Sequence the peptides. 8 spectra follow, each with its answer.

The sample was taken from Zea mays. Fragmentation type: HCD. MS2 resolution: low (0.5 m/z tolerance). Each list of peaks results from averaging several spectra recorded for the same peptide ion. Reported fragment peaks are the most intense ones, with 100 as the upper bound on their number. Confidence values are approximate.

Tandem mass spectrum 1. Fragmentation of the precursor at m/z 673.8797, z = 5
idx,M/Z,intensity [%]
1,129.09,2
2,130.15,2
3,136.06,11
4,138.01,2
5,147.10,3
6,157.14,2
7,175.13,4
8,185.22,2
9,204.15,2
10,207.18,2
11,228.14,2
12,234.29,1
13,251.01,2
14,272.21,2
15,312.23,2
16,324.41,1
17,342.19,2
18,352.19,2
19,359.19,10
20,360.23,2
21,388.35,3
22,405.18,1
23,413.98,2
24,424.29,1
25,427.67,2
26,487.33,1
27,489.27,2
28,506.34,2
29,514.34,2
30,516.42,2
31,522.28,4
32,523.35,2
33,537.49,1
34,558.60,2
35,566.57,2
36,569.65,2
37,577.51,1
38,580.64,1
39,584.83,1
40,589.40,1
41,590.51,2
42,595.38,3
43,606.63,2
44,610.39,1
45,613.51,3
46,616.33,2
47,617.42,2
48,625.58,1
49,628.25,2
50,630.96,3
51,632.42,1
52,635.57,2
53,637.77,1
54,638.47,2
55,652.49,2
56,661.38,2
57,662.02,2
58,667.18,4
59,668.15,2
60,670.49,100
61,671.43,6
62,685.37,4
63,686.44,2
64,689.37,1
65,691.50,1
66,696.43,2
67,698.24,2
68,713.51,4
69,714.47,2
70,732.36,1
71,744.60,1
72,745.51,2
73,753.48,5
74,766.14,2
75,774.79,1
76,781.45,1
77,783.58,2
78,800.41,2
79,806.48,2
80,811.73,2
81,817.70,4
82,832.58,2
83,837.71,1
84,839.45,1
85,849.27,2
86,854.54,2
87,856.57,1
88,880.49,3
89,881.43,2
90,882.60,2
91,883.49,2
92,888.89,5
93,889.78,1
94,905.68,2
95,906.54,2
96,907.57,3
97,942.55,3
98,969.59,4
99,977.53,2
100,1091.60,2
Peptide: C(+57.02)AHHNNHYDGAMNFMHRDEEVDYYPSR
Estimated probability: 99%
Modifications: carbamidomethylation on C1 | Molecular formula: C142H197N45O46S3
Fragment assignments: imm Y (136.06); y1 (175.13); y3 (359.19); y3 13C (360.23); y4 (522.28); p-H2O^5 (670.49); y5 (685.37); y5 13C (686.44); y6 (800.41); b16++ (969.59)

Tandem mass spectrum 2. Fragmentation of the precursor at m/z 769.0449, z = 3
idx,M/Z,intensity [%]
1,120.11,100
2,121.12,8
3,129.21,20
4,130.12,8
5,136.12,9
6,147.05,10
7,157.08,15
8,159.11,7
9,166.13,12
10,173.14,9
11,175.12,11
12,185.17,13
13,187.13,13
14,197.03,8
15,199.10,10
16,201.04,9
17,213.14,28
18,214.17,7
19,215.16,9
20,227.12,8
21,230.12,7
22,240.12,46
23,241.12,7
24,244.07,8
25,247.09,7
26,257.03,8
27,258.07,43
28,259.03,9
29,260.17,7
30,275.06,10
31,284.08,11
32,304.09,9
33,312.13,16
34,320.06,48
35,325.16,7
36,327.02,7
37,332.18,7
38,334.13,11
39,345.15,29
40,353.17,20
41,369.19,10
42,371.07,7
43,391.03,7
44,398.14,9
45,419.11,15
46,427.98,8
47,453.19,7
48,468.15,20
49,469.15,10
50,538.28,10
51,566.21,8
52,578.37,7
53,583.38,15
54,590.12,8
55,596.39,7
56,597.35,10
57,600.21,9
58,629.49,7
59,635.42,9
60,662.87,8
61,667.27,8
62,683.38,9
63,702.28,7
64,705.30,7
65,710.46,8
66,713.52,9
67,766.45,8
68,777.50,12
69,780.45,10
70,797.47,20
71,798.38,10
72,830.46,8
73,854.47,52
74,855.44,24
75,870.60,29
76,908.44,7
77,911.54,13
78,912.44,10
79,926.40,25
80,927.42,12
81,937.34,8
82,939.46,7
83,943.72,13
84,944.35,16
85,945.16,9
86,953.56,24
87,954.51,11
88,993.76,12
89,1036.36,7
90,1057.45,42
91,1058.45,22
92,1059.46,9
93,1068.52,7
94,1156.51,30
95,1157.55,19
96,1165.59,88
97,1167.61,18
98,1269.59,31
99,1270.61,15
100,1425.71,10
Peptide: DGFVM(+15.99)GEGAGVLVMESLEHAIK
Estimated probability: 99%
Modifications: oxidation on M5 | Molecular formula: C100H161N25O33S2
Fragment assignments: imm F (120.11); y1 (147.05); y3++ (166.13); b3 (320.06); b4 (419.11); y4 (468.15); y5 (597.35); y11++ (635.42); y6 (710.46); y13++ (713.52); y15++ (777.50); y7 (797.47); b17++ (854.47); y17++ (870.60); y8-H2O (908.44); y8 (926.40); y8 13C (927.42); b10 (937.34); y18++ (944.35); y19++ (993.76); b11 (1036.36); y9 (1057.45); y9 13C (1058.45); y10 (1156.51); y10 13C (1157.55); y11 (1269.59); y11 13C (1270.61); y13 (1425.71)

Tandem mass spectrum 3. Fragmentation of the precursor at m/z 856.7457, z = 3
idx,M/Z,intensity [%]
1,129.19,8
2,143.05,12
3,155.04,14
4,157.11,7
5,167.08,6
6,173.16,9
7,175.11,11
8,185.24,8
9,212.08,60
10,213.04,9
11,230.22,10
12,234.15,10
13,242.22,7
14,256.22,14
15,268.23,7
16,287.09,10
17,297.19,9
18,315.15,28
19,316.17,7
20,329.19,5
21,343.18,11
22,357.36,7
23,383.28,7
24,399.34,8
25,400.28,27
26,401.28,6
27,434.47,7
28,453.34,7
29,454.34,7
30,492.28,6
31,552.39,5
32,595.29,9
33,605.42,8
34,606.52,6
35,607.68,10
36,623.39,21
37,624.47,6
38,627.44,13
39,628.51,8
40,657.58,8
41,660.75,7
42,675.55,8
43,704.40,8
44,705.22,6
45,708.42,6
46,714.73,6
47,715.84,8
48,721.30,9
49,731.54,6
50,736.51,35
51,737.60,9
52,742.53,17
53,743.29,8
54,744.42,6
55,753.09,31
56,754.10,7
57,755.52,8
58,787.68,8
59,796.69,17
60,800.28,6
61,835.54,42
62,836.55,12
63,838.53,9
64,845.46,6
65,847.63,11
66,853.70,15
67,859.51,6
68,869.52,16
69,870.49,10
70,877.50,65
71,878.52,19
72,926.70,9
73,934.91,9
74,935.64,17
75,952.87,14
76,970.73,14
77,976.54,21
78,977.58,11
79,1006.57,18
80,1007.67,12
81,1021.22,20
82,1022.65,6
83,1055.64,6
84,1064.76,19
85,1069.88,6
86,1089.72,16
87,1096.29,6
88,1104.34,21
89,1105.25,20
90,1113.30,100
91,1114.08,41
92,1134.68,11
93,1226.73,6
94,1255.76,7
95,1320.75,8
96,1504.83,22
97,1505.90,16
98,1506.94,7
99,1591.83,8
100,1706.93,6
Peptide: ATGLPSTAYN(+0.98)SPSWQHNQGGLPQR
Estimated probability: 99%
Modifications: deamidation on N10 | Molecular formula: C111H166N34O37
Fragment assignments: b2-H2O (155.04); y1-H2O (157.11); b2 (173.16); y1 (175.11); b3-H2O (212.08); b3 (230.22); b4 (343.18); y3-NH3 (383.28); y3 (400.28); y3 13C (401.28); y5-H2O (552.39); y6 (627.44); y12++ (704.40); y13++ (753.09); y7 (755.52); y14++ (796.69); y8 (869.52); y8 13C (870.49); y16-H2O++ (926.70); y16++ (935.64); y9 (1006.57); y9 13C (1007.67); y20++ (1113.30); y10 (1134.68); y11 (1320.75); y13 (1504.83); y13 13C (1505.90); y14 (1591.83); y15 (1706.93)

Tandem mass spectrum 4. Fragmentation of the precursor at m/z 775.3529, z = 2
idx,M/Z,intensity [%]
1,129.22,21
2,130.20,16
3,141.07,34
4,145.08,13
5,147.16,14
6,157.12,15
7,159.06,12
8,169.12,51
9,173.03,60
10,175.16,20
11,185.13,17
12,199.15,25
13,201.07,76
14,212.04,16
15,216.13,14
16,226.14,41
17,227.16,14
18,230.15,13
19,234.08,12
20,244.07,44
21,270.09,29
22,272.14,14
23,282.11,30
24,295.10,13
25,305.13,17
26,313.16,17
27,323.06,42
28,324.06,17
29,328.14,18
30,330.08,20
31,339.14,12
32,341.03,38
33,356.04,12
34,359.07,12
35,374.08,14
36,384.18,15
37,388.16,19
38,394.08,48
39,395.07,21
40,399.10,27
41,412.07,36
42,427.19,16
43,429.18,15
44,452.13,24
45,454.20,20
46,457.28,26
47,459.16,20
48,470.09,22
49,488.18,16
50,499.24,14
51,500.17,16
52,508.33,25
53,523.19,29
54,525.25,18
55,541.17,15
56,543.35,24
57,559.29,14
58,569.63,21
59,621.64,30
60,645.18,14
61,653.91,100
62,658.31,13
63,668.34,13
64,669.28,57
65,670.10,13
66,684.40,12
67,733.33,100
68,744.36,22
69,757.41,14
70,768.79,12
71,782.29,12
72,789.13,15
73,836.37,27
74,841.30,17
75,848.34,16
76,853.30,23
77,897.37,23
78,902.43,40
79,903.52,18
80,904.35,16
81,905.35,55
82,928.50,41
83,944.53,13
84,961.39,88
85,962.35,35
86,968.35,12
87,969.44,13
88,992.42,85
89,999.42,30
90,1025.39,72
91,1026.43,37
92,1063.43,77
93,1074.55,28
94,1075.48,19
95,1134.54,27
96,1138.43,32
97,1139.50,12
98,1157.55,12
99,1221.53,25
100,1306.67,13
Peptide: ENPALGDANM(+15.99)M(+15.99)NLK
Estimated probability: 99%
Modifications: oxidation on M10 and oxidation on M11 | Molecular formula: C62H104N18O24S2
Fragment assignments: y1 (147.16); b2 (244.07); a3 (313.16); b3-H2O (323.06); b3 (341.03); y3 (374.08); a4 (384.18); b4-H2O (394.08); b4 (412.07); y7++ (427.19); b5 (525.25); y12++ (653.91); y5 (668.34); y6 (782.29); y7 (853.30); y8 (968.35); y9 (1025.39); y9 13C (1026.43); y10 (1138.43); y10 13C (1139.50); y12 (1306.67)

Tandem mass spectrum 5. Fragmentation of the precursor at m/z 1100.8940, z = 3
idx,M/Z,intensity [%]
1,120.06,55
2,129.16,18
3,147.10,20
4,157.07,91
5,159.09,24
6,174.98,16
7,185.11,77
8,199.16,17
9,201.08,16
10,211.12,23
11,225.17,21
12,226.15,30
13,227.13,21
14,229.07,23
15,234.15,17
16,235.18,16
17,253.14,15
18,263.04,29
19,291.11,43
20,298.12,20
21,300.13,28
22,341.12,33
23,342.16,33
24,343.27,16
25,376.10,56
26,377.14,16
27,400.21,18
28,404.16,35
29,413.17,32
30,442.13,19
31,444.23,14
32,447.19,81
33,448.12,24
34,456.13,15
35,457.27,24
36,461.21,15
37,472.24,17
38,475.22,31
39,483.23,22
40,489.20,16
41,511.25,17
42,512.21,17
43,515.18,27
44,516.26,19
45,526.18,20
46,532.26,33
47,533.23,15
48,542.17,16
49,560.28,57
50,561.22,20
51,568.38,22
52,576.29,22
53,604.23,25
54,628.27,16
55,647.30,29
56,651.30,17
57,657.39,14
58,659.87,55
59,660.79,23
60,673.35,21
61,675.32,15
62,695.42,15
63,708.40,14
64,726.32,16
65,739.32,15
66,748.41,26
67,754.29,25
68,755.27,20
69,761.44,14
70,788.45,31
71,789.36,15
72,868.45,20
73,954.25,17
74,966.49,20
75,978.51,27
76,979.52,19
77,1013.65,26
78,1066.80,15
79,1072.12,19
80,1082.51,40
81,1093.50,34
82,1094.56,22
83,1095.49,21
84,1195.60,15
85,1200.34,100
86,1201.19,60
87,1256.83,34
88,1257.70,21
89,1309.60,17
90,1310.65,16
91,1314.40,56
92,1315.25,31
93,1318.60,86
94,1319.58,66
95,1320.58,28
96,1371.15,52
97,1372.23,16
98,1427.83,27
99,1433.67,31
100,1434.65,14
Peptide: AIFDLLDIPLYHGWIVDPQ(+0.98)DTETATAIGSK
Estimated probability: 99%
Modifications: deamidation on Q19 | Molecular formula: C152H230N34O48
Fragment assignments: imm F (120.06); y1 (147.10); a2 (157.07); imm W (159.09); b2 (185.11); y2 (234.15); y3 (291.11); y4 (404.16); b4 (447.19); b4 13C (448.12); y5-H2O (457.27); y5 (475.22); b5 (560.28); b5 13C (561.22); y6 (576.29); y7 (647.30); b6 (673.35); y8 (748.41); b7 (788.45); b7 13C (789.36); y10 (978.51); y10 13C (979.52); y11 (1093.50); y11 13C (1094.56); y22++ (1200.34); y24++ (1314.40); b23-H2O++ (1318.60); y13 (1319.58); y13 13C (1320.58); y25++ (1371.15); y26++ (1427.83); y14 (1434.65)

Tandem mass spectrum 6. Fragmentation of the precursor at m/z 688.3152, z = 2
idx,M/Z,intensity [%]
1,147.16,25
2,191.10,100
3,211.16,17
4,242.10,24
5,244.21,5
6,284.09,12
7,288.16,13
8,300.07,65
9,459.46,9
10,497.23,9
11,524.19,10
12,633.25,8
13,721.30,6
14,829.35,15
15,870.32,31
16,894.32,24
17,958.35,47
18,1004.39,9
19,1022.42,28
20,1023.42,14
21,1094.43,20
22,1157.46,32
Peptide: AFAESSM(+15.99)AM(+15.99)ALSK
Estimated probability: 90%
Modifications: oxidation on M7 and oxidation on M9 | Molecular formula: C57H94N14O21S2
Fragment assignments: y1 (147.16); a2 (191.10); y8 (870.32); b9 (958.35); y11 (1157.46)

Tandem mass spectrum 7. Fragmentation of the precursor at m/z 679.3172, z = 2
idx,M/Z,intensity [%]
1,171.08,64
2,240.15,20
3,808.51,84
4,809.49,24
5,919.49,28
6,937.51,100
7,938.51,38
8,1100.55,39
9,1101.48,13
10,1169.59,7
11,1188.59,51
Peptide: AVSYEEGEQFAK
Estimated probability: 90%
Modifications: none | Molecular formula: C60H88N14O22
Fragment assignments: b2 (171.08); b3-H2O (240.15); y7 (808.51); y7 13C (809.49); y8-H2O (919.49); y8 (937.51); y8 13C (938.51); y9 (1100.55); y9 13C (1101.48); y10-H2O (1169.59)

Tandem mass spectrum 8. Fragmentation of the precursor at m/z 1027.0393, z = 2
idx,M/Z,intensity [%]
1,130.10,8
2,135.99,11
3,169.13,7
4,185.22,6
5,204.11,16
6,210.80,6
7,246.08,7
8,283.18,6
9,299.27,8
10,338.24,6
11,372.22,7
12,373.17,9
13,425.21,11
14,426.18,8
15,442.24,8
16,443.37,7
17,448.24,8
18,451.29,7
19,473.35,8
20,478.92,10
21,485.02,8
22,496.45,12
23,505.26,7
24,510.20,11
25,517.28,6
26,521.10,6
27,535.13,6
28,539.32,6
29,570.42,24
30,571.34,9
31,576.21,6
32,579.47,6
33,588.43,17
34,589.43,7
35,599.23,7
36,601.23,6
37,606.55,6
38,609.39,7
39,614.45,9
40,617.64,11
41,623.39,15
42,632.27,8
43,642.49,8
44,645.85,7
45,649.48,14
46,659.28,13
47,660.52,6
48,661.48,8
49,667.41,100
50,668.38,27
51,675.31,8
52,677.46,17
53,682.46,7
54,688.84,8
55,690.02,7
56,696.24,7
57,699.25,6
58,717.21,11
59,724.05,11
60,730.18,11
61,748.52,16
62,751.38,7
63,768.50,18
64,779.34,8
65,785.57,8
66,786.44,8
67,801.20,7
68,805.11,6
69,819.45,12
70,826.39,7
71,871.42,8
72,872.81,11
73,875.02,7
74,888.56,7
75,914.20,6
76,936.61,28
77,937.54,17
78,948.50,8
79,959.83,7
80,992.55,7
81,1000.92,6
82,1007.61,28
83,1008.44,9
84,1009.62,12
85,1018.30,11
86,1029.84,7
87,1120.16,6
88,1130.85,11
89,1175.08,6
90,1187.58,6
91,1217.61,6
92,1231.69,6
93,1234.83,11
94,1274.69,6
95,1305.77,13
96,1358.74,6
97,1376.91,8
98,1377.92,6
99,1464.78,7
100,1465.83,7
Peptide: AAAYASAAAAQVAPATPPPATGK
Estimated probability: 99%
Modifications: none | Molecular formula: C91H145N25O29
Fragment assignments: y1-NH3 (130.10); y2 (204.11); b5 (448.24); y5 (473.35); b6-H2O (517.28); y6 (570.42); y6 13C (571.34); b7-H2O (588.43); b7-H2O 13C (589.43); y7-H2O or a8 (649.48); b8-H2O (659.28); y7 (667.41); y7 13C (668.38); b8 (677.46); y15++ (688.84); b9 (748.52); y8 (768.50); b10 (819.45); y10 (936.61); y10 13C (937.54); y11 (1007.61); y11 13C (1008.44); p-H2O++ (1018.30); y13 (1234.83); y14 (1305.77); y15 (1376.91); y15 13C (1377.92)